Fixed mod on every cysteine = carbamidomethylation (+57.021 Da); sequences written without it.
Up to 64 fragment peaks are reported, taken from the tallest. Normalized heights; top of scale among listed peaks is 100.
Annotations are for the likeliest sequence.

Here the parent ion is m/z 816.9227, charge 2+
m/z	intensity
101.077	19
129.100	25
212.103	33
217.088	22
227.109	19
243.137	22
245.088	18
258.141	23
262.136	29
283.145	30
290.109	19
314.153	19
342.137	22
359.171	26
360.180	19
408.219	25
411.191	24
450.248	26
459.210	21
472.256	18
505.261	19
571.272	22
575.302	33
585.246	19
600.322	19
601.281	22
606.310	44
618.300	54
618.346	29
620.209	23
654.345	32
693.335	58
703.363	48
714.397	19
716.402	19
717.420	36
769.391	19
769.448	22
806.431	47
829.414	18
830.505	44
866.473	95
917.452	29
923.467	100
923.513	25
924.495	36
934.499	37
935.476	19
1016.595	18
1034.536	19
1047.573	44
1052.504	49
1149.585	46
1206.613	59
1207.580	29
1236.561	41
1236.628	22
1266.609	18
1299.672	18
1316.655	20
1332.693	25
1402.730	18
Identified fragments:
- 262.136: y2
- 359.171: int. PNF
- 472.256: int. PNFL
- 505.261: y5
- 606.310: y6
- 693.335: y7
- 703.363: y13^2
- 806.431: y8
- 917.452: y9-17
- 923.513: b8-17
- 934.499: y9
- 1047.573: y10
Ranked matches:
#1 LNPNFLQLSTGSVDK (0.90)
Mass error: -12.9 ppm
Share of listed intensity explained: 23%
Bonds covered: 8 of 14
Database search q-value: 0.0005
From protein: CCR4-NOT transcription complex subunit 4 (CNOT4, O95628)
Organism: Homo sapiens

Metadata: Derived from Homo sapiens. Sample details: material: induced pluripotent stem cells; strain: 32R1-P32. Protein digestion was performed with trypsin. MS/MS acquired on TripleTOF 5600.